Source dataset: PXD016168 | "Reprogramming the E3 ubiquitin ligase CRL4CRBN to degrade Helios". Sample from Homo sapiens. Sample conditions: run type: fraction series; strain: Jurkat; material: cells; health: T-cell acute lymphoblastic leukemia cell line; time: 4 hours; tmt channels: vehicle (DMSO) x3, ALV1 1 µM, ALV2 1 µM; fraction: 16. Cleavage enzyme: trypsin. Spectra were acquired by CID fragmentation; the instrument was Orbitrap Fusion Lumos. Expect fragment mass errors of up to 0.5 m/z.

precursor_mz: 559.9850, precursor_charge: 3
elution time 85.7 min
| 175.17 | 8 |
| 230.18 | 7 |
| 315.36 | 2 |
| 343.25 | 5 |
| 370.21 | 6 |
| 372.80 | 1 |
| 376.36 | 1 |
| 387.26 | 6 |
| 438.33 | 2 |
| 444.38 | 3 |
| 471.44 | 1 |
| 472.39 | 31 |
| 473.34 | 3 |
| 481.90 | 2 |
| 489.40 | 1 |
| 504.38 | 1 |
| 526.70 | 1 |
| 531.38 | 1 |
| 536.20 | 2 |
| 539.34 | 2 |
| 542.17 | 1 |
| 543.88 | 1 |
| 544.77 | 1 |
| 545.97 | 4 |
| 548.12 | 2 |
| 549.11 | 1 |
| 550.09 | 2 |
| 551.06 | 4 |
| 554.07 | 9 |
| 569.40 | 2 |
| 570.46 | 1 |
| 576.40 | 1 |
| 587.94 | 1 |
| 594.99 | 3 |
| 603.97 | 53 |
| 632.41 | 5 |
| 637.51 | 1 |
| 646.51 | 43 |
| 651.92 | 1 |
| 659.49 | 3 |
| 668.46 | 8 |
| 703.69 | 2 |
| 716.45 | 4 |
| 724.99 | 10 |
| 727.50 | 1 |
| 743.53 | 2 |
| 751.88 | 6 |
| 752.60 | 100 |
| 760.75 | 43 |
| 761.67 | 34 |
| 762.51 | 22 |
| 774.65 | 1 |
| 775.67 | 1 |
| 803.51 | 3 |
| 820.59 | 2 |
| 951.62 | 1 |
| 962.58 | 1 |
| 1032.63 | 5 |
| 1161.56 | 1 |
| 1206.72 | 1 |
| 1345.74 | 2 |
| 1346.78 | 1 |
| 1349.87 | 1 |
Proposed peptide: (tmt)-LEPFSMK(tmt)PDR
Est. probability: 0.99
PTMs: a TMT 6/10/11-plex tag on the N-terminus and a TMT 6/10/11-plex tag on K7; Chemical formula: C70[13C]8H126N16[15N]2O20S; Monoisotopic mass: 1676.9326 Da; Precursor error: +0.4 ppm; Intensity explained: 61%; Bonds covered: 6 of 9; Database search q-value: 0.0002; Species: Homo sapiens; Measured neutral mass: 1676.933 Da
Peaks accounted for: 752.60 = b9^2+; 603.97 = y8^2+; 646.51 = b7^2+; 472.39 = b2; 554.07 = precursor-H2O^3+; 175.17 = y1; 668.46 = y9^2+; 387.26 = y3; 370.21 = y3-NH3; 343.25 = b1; 716.45 = b4; 659.49 = y9-H2O^2+; 444.38 = a2; 803.51 = b5; 594.99 = y8-H2O^2+; 473.34 = b2 13C; 481.90 = y6^2+; 1206.72 = y8; 962.58 = y6